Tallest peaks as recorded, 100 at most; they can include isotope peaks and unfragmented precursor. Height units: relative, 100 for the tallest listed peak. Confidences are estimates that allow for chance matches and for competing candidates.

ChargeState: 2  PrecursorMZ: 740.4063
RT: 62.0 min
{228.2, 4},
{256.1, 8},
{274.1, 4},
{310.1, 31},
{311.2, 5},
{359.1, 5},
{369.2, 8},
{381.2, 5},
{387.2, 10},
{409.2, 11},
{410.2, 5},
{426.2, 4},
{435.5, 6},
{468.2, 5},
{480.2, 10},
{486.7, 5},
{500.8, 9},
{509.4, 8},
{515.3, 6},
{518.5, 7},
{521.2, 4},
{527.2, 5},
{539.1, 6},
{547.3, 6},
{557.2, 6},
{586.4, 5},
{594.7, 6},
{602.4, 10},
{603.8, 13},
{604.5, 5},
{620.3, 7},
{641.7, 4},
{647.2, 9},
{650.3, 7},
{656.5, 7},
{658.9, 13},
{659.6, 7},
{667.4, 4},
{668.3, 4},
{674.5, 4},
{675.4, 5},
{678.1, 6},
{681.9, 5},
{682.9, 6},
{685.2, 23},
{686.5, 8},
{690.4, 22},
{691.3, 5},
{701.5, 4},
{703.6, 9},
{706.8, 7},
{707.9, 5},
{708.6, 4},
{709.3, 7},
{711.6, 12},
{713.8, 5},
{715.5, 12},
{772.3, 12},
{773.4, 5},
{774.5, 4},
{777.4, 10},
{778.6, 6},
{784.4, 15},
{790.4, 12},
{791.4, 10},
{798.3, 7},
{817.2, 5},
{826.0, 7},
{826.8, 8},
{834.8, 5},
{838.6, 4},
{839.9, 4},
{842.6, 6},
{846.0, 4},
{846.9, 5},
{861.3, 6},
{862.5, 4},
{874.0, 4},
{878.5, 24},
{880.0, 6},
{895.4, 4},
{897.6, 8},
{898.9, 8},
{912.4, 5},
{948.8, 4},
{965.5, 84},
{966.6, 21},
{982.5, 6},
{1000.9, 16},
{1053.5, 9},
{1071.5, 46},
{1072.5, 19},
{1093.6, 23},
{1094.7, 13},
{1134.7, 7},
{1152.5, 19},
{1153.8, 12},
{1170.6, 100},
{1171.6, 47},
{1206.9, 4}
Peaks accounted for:
y2 +KY	310.1
y3 +V	409.2
y4 +A	480.2
y6 +PL	690.4
y7 +S	777.4
y8 +T	878.5
y9 +S	965.5
y10 +K	1093.6
y11 2+ +L	603.8
b3 +GSE	274.1
b4 +L	387.2
b5 +K	515.3
b6 +S	602.4
b8 +TS	790.4
b10 2+ +PL	500.8
b11 +A	1071.5
b12 +V	1170.6
b3-H2O	256.1
b4-H2O	369.2
b10-H2O	982.5
b11-H2O	1053.5
b12-H2O	1152.5
a4	359.1
a7	675.4
y6 isotope	691.3
y9 isotope	966.6
b11 isotope	1072.5
y10 isotope	1094.7
b12 isotope	1171.6
Match: GSELKSTSPLAVKY
Estimated probability: 99%
Also possible: -
Modified residues: none; Monoisotopic mass: 1478.7981 Da; Error: -0.0 ppm; Matched intensity: 56%; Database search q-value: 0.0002; Taxon: Schizosaccharomyces pombe

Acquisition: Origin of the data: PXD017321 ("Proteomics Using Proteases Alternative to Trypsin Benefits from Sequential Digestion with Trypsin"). Sampled organism(s): Schizosaccharomyces pombe OY26. The spectra come from LTQ Orbitrap Elite, and fragmentation was by CID. MS2 resolution: low (0.5 m/z tolerance).